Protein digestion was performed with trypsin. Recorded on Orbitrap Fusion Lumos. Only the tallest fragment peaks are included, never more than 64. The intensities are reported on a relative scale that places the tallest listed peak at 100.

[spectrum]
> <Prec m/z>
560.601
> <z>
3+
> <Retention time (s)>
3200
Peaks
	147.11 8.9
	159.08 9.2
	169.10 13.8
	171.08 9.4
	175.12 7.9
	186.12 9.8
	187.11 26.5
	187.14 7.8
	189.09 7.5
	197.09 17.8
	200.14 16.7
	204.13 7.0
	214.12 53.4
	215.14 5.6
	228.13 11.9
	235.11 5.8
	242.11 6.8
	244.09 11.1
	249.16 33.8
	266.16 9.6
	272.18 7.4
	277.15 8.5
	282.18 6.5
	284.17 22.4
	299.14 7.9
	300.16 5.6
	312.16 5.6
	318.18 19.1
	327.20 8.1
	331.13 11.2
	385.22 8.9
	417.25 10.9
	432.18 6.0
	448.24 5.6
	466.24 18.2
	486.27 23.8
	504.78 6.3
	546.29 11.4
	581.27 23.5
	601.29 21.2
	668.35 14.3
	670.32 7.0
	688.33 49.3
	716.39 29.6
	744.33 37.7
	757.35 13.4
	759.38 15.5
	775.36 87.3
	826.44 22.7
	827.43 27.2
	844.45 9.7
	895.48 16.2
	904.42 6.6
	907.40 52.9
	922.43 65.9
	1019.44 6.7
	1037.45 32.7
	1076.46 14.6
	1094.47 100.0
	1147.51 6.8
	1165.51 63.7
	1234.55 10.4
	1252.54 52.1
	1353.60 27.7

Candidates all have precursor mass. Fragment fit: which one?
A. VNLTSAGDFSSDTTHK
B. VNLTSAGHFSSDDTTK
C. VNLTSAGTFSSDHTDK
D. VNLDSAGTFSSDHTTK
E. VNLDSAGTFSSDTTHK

Selected: A, VNLTSAGDFSSDTTHK. Number of matched b and y ions: 15 for A, 8 for B, 8 for C, 9 for D and 11 for E.

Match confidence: 99%
Fragment annotation: 1094.47 is y10, 775.36 is y7, 922.43 is y8, 1165.51 is y11, 214.12 is b2, 1252.54 is y12, 688.33 is y6, 1037.45 is y9, 1353.60 is y13, 486.27 is y4, 284.17 is y2, 601.29 is y5, 197.09 is b2-NH3, 200.14 is internal NL-CO, 1076.46 is y10-H2O, 757.35 is y7-H2O, 228.13 is internal NL, 331.13 is internal SAGD, 244.09 is internal AGD, 186.12 is a2, 266.16 is y2-H2O, 171.08 is internal TS-H2O, 159.08 is internal SA, 147.11 is y1, 385.22 is y3, 327.20 is b3, 187.14 is internal LT-CO, 189.09 is internal TS, 670.32 is y6-H2O, 1147.51 is y11-H2O, 1019.44 is y9-H2O, 904.42 is y8-H2O, 235.11 is internal FS, 215.14 is internal LT